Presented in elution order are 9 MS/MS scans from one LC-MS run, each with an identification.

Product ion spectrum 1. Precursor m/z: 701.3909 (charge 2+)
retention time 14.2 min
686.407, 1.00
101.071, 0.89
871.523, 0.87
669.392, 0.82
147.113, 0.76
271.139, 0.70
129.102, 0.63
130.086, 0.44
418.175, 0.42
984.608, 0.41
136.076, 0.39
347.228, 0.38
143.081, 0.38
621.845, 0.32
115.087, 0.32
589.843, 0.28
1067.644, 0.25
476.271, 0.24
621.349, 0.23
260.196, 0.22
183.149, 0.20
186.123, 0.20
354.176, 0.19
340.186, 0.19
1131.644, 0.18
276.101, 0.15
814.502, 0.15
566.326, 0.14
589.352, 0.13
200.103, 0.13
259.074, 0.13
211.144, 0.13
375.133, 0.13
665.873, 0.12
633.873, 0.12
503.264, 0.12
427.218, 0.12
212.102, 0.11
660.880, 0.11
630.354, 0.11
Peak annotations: 147.113 = y1 +K, 260.196 = y2 +L, 347.228 = y3 +S, 476.271 = y4 +E, 589.352 = y5 +I, 686.407 = y6 +P, 814.502 = y7 +K, 871.523 = y8 +G, 984.608 = y9 +L, 1131.644 = y10 +M[Oxidation], 566.326 = y10++, 630.354 = y11++ +Q, 665.873 = y12++ +A, 143.081 = b2 +AA, 271.139 = b3 +Q, 418.175 = b4 +M[Oxidation], 129.102 = y1-H2O, 130.086 = y1-NH3, 1067.644 = y10-CH4SO, 621.349 = y11-H2O++, 621.845 = y11-NH3++, 633.873 = y12-CH4SO++, 354.176 = b4-CH4SO, 115.087 = a2, 669.392 = precursor-CH4SO++, 183.149 = PI-CO internal, 186.123 = GK internal, 200.103 = AQ internal, 211.144 = PI internal, 276.101 = QM[Oxidation] internal, 340.186 = PIE internal, 427.218 = PIES internal, 101.071 = immonium Q
Proposed peptide: AAQM[Oxidation]LGKPIESLK, almost certain, 99%
Share of listed intensity explained: 90% | Bonds covered: 12 of 12 | Protein: Acetate kinase (ackA, O52594) | Residues: 191-203

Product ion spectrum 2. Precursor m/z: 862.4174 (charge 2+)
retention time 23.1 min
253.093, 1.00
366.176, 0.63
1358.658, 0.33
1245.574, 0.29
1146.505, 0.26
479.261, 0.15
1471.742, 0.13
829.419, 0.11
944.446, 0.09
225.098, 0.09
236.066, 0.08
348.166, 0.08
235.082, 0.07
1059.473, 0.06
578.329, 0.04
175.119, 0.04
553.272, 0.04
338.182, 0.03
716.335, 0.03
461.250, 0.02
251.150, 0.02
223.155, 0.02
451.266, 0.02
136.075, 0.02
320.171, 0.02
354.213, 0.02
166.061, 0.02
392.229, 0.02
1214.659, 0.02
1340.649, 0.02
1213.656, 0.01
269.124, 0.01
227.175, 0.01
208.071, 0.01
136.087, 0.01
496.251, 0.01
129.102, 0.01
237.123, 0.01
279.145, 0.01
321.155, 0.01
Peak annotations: 175.119 = y1 +R, 338.182 = y2 +Y, 496.251 = y4 +GT, 553.272 = y5 +G, 716.335 = y6 +Y, 829.419 = y7 +L, 944.446 = y8 +D, 1059.473 = y9 +D, 1146.505 = y10 +S, 1245.574 = y11 +V, 1358.658 = y12 +I, 1471.742 = y13 +I, 253.093 = b2 +DH, 366.176 = b3 +I, 479.261 = b4 +I, 578.329 = b5 +V, 320.171 = y2-H2O, 321.155 = y2-NH3, 1340.649 = y12-H2O, 235.082 = b2-H2O, 348.166 = b3-H2O, 461.250 = b4-H2O, 225.098 = a2, 451.266 = a4, 223.155 = HI-CO internal, 227.175 = II internal, 251.150 = HI internal, 136.075 = immonium Y
Proposed peptide: DHIIVSDDLYGGTYR, almost certain, 99%
Share of listed intensity explained: 94% | Bonds covered: 12 of 14 | Protein: Cys/Met metabolism pyridoxal-phosphate-dependent protein (Cthe_2799, A3DJ69) | Residues: 98-112

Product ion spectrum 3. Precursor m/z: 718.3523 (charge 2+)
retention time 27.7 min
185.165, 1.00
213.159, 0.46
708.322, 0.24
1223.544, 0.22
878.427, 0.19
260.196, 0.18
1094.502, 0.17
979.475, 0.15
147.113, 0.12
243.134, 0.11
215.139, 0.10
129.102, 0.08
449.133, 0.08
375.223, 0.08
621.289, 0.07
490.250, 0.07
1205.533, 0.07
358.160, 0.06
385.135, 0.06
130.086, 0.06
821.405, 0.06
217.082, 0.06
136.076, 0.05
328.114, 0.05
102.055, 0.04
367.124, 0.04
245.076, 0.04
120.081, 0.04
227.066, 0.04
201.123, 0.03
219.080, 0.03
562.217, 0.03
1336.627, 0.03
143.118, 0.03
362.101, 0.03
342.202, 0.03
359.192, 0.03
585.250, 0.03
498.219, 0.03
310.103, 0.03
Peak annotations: 147.113 = y1 +K, 260.196 = y2 +I, 375.223 = y3 +D, 490.250 = y4 +D, 621.289 = y5 +M, 708.322 = y6 +S, 821.405 = y7 +L, 878.427 = y8 +G, 979.475 = y9 +T, 1094.502 = y10 +D, 1223.544 = y11 +E, 1336.627 = y12 +L, 213.159 = b2 +VL, 342.202 = b3 +E, 129.102 = y1-H2O, 130.086 = y1-NH3, 1205.533 = y11-H2O, 185.165 = a2, 201.123 = LS internal, 215.139 = LE-CO internal, 217.082 = DT internal, 219.080 = SM internal, 227.066 = ED-H2O internal, 243.134 = LE internal, 245.076 = ED internal, 358.160 = LED internal, 359.192 = TGLS internal, 362.101 = MDD internal, 449.133 = SMDD internal, 102.055 = immonium E
Proposed peptide: VLEDTGLSMDDIK, almost certain, 99%
Share of listed intensity explained: 91% | Bonds covered: 12 of 12 | Protein: Beta-ketoacyl-[acyl-carrier-protein] synthase III (fabH, A3DDZ1) | Residues: 239-251

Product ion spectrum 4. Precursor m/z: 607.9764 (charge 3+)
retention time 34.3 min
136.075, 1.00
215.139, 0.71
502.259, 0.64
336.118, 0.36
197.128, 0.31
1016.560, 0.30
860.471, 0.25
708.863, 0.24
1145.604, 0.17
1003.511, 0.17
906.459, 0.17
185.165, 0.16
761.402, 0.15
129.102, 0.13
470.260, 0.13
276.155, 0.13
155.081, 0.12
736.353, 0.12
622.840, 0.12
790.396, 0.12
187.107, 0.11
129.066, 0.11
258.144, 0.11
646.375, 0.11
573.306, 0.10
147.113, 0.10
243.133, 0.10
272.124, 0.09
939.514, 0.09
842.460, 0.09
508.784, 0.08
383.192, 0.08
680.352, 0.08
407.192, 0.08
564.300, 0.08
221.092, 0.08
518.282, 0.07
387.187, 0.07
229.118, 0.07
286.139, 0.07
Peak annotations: 147.113 = y1 +K, 276.155 = y2 +E, 518.282 = y4 +IE, 646.375 = y5 +K, 761.402 = y6 +D, 860.471 = y7 +V, 1016.560 = y9 +GV, 508.784 = y9++, 1145.604 = y10 +E, 573.306 = y10++, 622.840 = y11++ +V, 680.352 = y12++ +D, 708.863 = y13++ +G, 790.396 = y14++ +Y, 243.133 = b2 +EI, 129.102 = y1-H2O, 258.144 = y2-H2O, 387.187 = y3-H2O, 842.460 = y7-H2O, 564.300 = y10-H2O++, 215.139 = a2, 221.092 = YG internal, 229.118 = VE internal, 272.124 = GDV internal, 286.139 = VEG internal, 336.118 = YGD internal, 136.075 = immonium Y
Proposed peptide: EIYGDVEGVVDKIEEK, almost certain, 99%
Share of listed intensity explained: 69% | Bonds covered: 12 of 15 | Protein: D-alanine--D-alanine ligase (ddl, A3DGS7) | Residues: 175-190

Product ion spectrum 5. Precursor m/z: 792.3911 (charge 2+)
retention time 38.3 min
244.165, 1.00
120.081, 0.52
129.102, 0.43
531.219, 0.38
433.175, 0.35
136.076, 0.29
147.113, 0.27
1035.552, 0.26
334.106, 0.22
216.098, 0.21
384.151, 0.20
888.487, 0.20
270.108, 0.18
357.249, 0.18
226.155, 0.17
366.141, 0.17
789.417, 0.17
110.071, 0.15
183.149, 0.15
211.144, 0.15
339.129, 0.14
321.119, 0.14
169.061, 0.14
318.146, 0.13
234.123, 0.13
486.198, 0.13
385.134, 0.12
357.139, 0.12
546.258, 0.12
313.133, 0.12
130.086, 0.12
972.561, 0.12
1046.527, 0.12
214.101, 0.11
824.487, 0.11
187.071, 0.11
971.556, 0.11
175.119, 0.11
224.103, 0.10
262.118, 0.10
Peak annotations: 147.113 = y1 +K, 244.165 = y2 +P, 357.249 = y3 +I, 789.417 = y7, 888.487 = y8 +V, 1035.552 = y9 +F, 187.071 = b2 +EG, 129.102 = y1-H2O, 130.086 = y1-NH3, 226.155 = y2-H2O, 824.487 = y8-CH4SO, 971.556 = y9-CH4SO, 169.061 = b2-H2O, 270.108 = b3-H2O, 384.151 = b4-H2O, 385.134 = b4-NH3, 531.219 = b5-H2O, 183.149 = IP-CO internal, 211.144 = IP internal, 216.098 = TN internal, 234.123 = NF-CO internal, 262.118 = NF internal, 318.146 = AM[Oxidation]V internal, 334.106 = DAM[Oxidation] internal, 433.175 = VDAM[Oxidation] internal, 120.081 = immonium F, 972.561 = y9-CH4SO M+1
Proposed peptide: EGTNFFVDAM[Oxidation]VIPK, almost certain, 99%
Share of listed intensity explained: 77% | Bonds covered: 7 of 13 | Protein: Extracellular solute-binding protein family 1 (Cthe_0747, A3DDF3) | Residues: 254-267

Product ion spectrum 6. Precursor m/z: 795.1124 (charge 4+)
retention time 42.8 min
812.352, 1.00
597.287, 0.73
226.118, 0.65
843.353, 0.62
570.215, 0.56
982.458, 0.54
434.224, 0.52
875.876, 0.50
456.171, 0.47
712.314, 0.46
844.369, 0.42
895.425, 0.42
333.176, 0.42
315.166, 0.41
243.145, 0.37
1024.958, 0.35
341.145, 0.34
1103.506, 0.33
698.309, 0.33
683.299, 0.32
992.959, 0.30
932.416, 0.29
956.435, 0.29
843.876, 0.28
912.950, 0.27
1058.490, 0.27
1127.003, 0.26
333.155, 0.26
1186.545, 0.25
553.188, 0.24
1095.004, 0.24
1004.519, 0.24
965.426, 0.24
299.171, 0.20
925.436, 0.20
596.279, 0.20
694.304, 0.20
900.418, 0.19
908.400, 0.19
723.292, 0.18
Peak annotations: 333.176 = y3 +EGK, 434.224 = y4 +T, 597.287 = y5 +Y, 712.314 = y6 +D, 843.353 = y7 +M, 956.435 = y8 +I, 1103.506 = y9 +F, 694.304 = y11++ +HM[Oxidation], 875.876 = y14++ +FTD, 932.416 = y15++ +I, 1024.958 = y17++ +GQ, 1127.003 = y19++ +GF, 908.400 = y23+++, 243.145 = b2 +NK, 698.309 = b6, 812.352 = b7 +N, 925.436 = b8 +L, 982.458 = b9 +G, 1186.545 = b11 +FG, 315.166 = y3-H2O, 843.876 = y14-CH4SO++, 900.418 = y15-CH4SO++, 992.959 = y17-CH4SO++, 1095.004 = y19-CH4SO++, 226.118 = b2-NH3, 341.145 = b6-NH3++, 965.426 = b9-NH3, 299.171 = GQI internal, 333.155 = FGQ internal, 456.171 = PDQD internal, 570.215 = PDQDN internal, 683.299 = PDQDNL internal
Proposed peptide: NKPDQDNLGFGQIFTDHM[Oxidation]FIMDYTEGK, almost certain, 99%
Share of listed intensity explained: 85% | Bonds covered: 18 of 26 | Protein: Branched-chain-amino-acid aminotransferase (Cthe_0856, A3DDR1) | Residues: 15-41

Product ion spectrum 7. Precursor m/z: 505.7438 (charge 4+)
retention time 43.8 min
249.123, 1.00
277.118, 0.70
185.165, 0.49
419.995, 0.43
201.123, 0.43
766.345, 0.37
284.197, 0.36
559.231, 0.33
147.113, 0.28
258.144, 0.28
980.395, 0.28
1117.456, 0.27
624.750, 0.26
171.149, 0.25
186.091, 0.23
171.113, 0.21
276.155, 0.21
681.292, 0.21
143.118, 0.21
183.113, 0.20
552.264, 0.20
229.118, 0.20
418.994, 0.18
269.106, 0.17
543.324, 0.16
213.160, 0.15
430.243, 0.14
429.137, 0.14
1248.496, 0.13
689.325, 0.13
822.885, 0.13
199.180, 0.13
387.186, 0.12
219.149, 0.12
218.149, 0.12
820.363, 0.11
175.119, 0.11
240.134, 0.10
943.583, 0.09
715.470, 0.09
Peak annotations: 147.113 = y1 +K, 276.155 = y2 +E, 552.264 = y4 +FE, 689.325 = y5 +H, 820.363 = y6 +M, 980.395 = y7 +C[Carbamidomethyl], 1117.456 = y8 +H, 559.231 = y8++, 1248.496 = y9 +M, 624.750 = y9++, 681.292 = y10++ +L, 766.345 = y12++ +GL, 822.885 = y13++ +L, 277.118 = b2 +FE, 258.144 = y2-H2O, 387.186 = y3-H2O, 249.123 = a2, 143.118 = LG-CO internal, 171.113 = LG internal, 185.165 = VL-CO internal, 201.123 = EV-CO internal, 213.160 = VL internal, 229.118 = EV internal, 269.106 = MH internal, 284.197 = LGL internal, 429.137 = MHC[Carbamidomethyl] internal
Proposed peptide: FEVLGLLMHC[Carbamidomethyl]MHFEEK, almost certain, 99%
Share of listed intensity explained: 76% | Bonds covered: 12 of 15 | Protein: Biotin and thiamin synthesis associated (Cthe_0654, A3DD60) | Residues: 240-255

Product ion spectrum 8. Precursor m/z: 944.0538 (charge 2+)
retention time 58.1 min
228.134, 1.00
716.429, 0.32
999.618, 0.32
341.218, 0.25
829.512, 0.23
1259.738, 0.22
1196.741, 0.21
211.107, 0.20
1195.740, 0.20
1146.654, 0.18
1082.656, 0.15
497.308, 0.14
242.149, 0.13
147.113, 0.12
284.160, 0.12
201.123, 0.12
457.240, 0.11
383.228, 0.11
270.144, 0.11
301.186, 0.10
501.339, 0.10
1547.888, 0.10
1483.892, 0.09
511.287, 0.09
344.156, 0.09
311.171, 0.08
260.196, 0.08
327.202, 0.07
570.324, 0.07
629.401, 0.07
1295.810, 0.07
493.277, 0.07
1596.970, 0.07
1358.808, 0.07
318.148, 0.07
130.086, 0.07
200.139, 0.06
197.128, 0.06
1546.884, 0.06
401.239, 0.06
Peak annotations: 147.113 = y1 +K, 260.196 = y2 +I, 501.339 = y4 +QL, 629.401 = y5 +Q, 716.429 = y6 +S, 829.512 = y7 +I, 999.618 = y9 +GI, 1146.654 = y10 +M[Oxidation], 1259.738 = y11 +L, 1358.808 = y12 +V, 1546.884 = y14 +ST, 228.134 = b2 +VQ, 341.218 = b3 +L, 130.086 = y1-NH3, 1082.656 = y10-CH4SO, 1195.740 = y11-CH4SO, 211.107 = b2-NH3, 511.287 = b5-H2O, 200.139 = a2, 201.123 = LS internal, 242.149 = QL internal, 318.148 = LM[Oxidation]G internal, 344.156 = SQQ internal, 401.239 = LSTV internal, 457.240 = ISQQ internal, 1196.741 = y11-CH4SO M+1, 1547.888 = y14 M+1
Proposed peptide: VQLSTVLM[Oxidation]GIISQQLIK, almost certain, 99%
Share of listed intensity explained: 80% | Bonds covered: 12 of 16 | Protein: Twitching motility protein (Cthe_1106, A3DEF9) | Residues: 254-270

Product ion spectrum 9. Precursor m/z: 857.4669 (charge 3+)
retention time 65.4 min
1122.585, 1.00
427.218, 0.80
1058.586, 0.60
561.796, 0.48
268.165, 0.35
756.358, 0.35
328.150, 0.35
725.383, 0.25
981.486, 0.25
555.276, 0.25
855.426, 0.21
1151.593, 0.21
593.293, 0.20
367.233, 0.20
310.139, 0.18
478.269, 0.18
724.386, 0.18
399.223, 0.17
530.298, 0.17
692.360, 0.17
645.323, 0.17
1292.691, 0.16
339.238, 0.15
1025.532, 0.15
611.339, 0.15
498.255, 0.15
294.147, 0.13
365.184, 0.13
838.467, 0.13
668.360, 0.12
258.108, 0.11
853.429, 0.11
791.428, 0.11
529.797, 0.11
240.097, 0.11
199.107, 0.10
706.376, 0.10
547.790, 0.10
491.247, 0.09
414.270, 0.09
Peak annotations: 294.147 = y2 +M[Oxidation]K, 365.184 = y3 +A, 478.269 = y4 +L, 593.293 = y5 +D, 756.358 = y6 +Y, 855.426 = y7 +V, 1025.532 = y9 +GL, 1122.585 = y10 +P, 561.796 = y10++, 1292.691 = y12 +GL, 611.339 = b6, 414.270 = y4-CH4SO, 692.360 = y6-CH4SO, 791.428 = y7-CH4SO, 1058.586 = y10-CH4SO, 529.797 = y10-CH4SO++, 268.165 = GLP internal, 310.139 = PTE-H2O internal, 328.150 = PTE internal, 367.233 = PGLV internal, 427.218 = PTEV internal, 491.247 = LVYD internal, 530.298 = PGLVY internal, 555.276 = PSIEQ internal, 645.323 = PGLVYD internal, 668.360 = PSIEQL internal
Proposed peptide: AIPTEVPSIEQLGLPGLVYDLAM[Oxidation]K, highly likely, 90%
Share of listed intensity explained: 76% | Bonds covered: 10 of 23 | Protein: Twitching motility protein (Cthe_1106, A3DEF9) | Residues: 98-121

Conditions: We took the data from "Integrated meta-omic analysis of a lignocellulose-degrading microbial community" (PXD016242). The sample: organism: SEM1b microbial consortium (Ruminiclostridium thermocellum, Coprothermobacter proteolyticus, Methanothermobacter thermautotrophicus and others); material: cells from culture; medium: spruce cellulose medium; time: 13 h. Protease used: trypsin. Instrument: Q Exactive, HCD.